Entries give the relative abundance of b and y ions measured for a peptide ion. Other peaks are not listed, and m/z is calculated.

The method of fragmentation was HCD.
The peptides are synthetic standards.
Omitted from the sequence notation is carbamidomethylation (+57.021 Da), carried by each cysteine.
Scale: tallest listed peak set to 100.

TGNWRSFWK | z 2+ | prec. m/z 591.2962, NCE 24
147.1128	49	y1+
159.0764	4	b2+
273.1194	3	b3+
333.1921	31	y2+
512.2616	20	y7++
518.2434	16	b8++
540.7723	18	y8++
567.2925	7	y4+
615.2997	11	b5+
702.3318	4	b6+
723.3937	4	y5+
849.4002	62	b7+
909.4730	11	y6+
1023.5159	4	y7+
1035.4795	100	b8+

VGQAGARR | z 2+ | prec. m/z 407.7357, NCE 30
157.0972	11	b2+
175.1190	100	y1+
285.1557	14	b3+
329.6908	15	y6++
358.2015	77	y7++
530.3157	13	y5+
640.3525	11	b7+
658.3743	26	y6+
715.3958	13	y7+

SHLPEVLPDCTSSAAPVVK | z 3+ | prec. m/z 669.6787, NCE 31
147.1128	24	y1+
173.1284	13	y3++
225.0982	30	b2+
246.1812	18	y2+
338.1823	70	b3+
442.3024	49	y4+
513.3395	17	y5+
564.2776	18	b5+
584.3766	20	y6+
616.3030	71	y12++
663.3461	63	b6+
671.4086	42	y7+
672.8450	8	y13++
758.4407	51	y8+
776.4301	100	b7+
831.8932	8	b16++
859.4883	22	y9+
1019.5190	10	y10+
1231.5988	16	y12+

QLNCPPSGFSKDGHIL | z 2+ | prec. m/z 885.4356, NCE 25
242.1499	15	b2+
356.1928	37	b3+
439.2664	12	y4+
516.2235	22	b4+
627.8275	47	y12++
763.3463	29	b14++
764.8643	14	y14++
769.4203	18	y7+
819.8883	27	b15++
1060.5422	14	y10+
1157.5950	28	y11+
1254.6477	100	y12+
1414.6783	17	y13+
1528.7213	14	y14+

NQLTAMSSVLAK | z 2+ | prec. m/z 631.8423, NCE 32
147.1128	22	y1+
218.1499	12	y2+
243.1088	100	b2+
331.2340	17	y3+
356.1928	34	b3+
430.3024	6	y4+
457.2405	5	b4+
517.3344	6	y5+
604.3665	19	y6+
735.4069	33	y7+
806.4440	40	y8+
907.4918	91	y9+
1020.5758	60	y10+
1148.6344	2	y11+

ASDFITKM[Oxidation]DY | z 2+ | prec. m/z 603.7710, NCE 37
159.0764	35	b2+
182.0812	33	y1+
274.1034	100	b3+
297.1081	13	y2+
421.1718	17	b4+
444.1435	59	y3+
534.2559	3	b5+
572.2385	48	y4+
673.2861	73	y5+
786.3702	24	y6+
910.4339	3	b8+
933.4387	6	y7+
1025.4608	4	b9+
1048.4656	4	y8+

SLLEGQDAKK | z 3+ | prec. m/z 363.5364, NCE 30
147.1128	29	y1+
173.6261	3	y3++
201.1234	39	b2+
275.2078	21	y2+
314.2074	3	b3+
323.6796	8	y6++
346.2449	24	y3+
388.2009	8	y7++
443.2500	3	b4+
444.7429	11	y8++
461.2718	21	y4+
589.3304	5	y5+
628.3301	3	b6+
646.3519	100	y6+
775.3945	45	y7+
888.4785	1	y8+

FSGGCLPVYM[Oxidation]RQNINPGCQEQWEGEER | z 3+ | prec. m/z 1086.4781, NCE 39
175.1190	84	y1+
235.1077	26	b2+
292.1292	7	b3+
304.1616	82	y2+
349.1506	19	b4+
433.2041	6	y3+
490.2256	100	y4+
509.1813	7	b5+
619.2682	35	y5+
622.2654	8	b6+
752.8097	9	y12++
805.3475	43	y6+
933.4061	42	y7+
1062.4487	24	y8+
1065.4745	14	y17++
1190.5072	17	y9+
1270.0581	5	y20++
1318.5845	5	y21++
1350.5380	17	y10+
1407.5593	24	y11+
1504.6122	67	y12+
1618.6550	14	y13+
1639.7720	6	b14+

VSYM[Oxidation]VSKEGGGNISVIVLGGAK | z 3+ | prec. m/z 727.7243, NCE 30
147.1128	21	y1+
187.1077	13	b2+
275.1714	6	y3+
332.1928	16	y4+
445.2769	16	y5+
497.2065	16	b4+
544.3453	25	y6+
596.2748	14	b5+
613.2795	20	b12++
657.4294	45	y7+
669.8215	7	b13++
756.4978	32	y8+
793.4490	26	y17++
811.4019	10	b7+
842.9832	21	y18++
843.5298	100	y9+
916.5009	13	y19++
1041.5486	13	y21++
1225.5518	15	b12+

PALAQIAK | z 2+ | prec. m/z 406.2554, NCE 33
147.1128	35	y1+
169.0972	100	b2+
218.1499	40	y2+
282.1812	29	b3+
331.2340	34	y3+
353.2183	20	b4+
459.2926	15	y4+
481.2769	44	b5+
530.3297	51	y5+
594.3610	10	b6+
643.4138	72	y6+
665.3981	1	b7+
714.4509	92	y7+